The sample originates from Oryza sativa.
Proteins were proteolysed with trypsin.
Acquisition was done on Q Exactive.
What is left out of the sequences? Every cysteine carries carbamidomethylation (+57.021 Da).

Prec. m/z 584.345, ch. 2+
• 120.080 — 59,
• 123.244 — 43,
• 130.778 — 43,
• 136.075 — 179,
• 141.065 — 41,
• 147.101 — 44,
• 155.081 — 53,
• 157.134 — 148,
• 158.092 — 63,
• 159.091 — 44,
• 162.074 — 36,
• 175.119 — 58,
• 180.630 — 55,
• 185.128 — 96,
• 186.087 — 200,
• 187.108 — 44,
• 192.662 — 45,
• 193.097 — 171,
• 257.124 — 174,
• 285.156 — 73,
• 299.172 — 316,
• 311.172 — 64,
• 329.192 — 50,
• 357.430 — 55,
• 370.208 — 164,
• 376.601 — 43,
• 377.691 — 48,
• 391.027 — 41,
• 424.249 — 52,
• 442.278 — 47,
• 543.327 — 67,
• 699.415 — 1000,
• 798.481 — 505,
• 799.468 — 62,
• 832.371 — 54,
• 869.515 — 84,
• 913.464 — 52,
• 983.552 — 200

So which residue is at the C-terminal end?
Arginine [R].

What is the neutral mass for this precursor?
1166.675 Da = 2 × (m/z − 1.00728).

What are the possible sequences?
LANAVGVTLGPR (prob. 0.99)

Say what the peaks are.
699.415 -> y7, 798.481 -> y8, 299.172 -> b3, 983.552 -> y10, 186.087 -> internal AN, 257.124 -> internal ANA, 370.208 -> b4, 157.134 -> a2, 185.128 -> b2, 869.515 -> y9, 285.156 -> internal NAV, 543.327 -> y5, 158.092 -> y1-NH3, 175.119 -> y1, 155.081 -> internal GP, 329.192 -> y3, 442.278 -> y4